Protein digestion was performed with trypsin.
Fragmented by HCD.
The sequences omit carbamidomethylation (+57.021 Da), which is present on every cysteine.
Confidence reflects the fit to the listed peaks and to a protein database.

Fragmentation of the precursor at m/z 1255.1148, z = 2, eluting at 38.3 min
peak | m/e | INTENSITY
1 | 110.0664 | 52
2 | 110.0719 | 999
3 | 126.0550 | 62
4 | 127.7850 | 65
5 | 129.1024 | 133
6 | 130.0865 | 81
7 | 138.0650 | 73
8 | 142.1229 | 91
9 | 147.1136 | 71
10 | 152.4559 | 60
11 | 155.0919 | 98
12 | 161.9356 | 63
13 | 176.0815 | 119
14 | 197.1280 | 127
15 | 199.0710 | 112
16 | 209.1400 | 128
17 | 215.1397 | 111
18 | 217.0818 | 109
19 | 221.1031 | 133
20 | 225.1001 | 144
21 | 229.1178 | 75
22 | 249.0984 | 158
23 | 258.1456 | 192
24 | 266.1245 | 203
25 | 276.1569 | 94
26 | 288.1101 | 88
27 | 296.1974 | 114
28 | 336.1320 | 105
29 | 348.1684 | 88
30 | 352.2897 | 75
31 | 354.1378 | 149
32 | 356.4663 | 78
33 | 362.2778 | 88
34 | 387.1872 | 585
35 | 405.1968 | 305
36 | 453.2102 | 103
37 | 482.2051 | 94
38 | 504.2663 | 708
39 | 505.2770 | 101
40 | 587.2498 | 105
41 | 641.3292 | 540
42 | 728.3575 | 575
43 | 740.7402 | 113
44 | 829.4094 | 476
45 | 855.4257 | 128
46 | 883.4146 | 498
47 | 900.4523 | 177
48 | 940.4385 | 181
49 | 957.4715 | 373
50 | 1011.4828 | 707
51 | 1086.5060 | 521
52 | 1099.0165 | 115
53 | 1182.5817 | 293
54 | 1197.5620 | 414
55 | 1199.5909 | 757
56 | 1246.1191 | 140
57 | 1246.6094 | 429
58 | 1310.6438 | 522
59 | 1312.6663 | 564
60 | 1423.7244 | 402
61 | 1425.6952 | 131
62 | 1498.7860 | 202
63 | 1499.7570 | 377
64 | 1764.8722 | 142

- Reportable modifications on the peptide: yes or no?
  No, none.

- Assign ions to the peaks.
  y1 (147.1136) | y2 (276.1569) | y3 (405.1968) | y4 (504.2663) | y5 (641.3292) | y6 (728.3575) | y7 (829.4094) | y8 (957.4715) | y9 (1086.5060) | y10 (1199.5909) | y11 (1312.6663) | b2 (215.1397) | b8 (883.4146) | b9 (1011.4828) | b10 (1197.5620) | b11 (1310.6438) | b12 (1423.7244) | y1-H2O (129.1024) | y1-NH3 (130.0865) | y2-H2O (258.1456) | y3-H2O (387.1872) | y8-NH3 (940.4385) | y10-NH3 (1182.5817) | b2-H2O (197.1280) | b3-H2O (296.1974) | b15-NH3 (1764.8722) | a8 (855.4257) | precursor-H2O^2 (1246.1191) | precursor-NH3^2 (1246.6094) | internal-SE-H2O (199.0710) | internal-SE (217.0818) | internal-SH (225.1001) | internal-VE (229.1178) | internal-HQ (266.1245) | internal-SHVE (453.2102) | H immonium (110.0719)

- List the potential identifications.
  LTVSESEHQWLLEQTSHVEEK
Est. probability: 0.99

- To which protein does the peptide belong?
  Alpha/beta-tubulin-N-acetyltransferase 9 (NAT9, Q9BTE0), residues 177 to 197.

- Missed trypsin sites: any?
  None present.